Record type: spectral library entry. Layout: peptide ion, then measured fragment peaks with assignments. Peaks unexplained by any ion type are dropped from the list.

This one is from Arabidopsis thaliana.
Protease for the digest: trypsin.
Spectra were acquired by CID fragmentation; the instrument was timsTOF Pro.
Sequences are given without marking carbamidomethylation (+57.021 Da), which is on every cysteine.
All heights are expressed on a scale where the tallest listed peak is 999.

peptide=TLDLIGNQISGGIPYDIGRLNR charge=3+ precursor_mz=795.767
330.170	103 = b3
399.230	17 = internal DLIG
413.242	23 = y7-H2O++
415.264	58 = a4
443.257	88 = b4
528.351	19 = a5
538.328	42 = b5-H2O
556.343	91 = b5
613.369	19 = b6
665.870	92 = y12++
700.880	16 = y13-NH3++
728.465	55 = y6
789.781	29 = p-H2O+++
886.988	105 = y16++
906.979	54 = y17-NH3++
1417.770	265 = y13
1530.865	193 = y14
1658.927	137 = y15
1772.967	232 = y16
1829.994	999 = y17
1943.085	339 = y18
2056.163	146 = y19
2171.191	442 = y20
How sure: 99%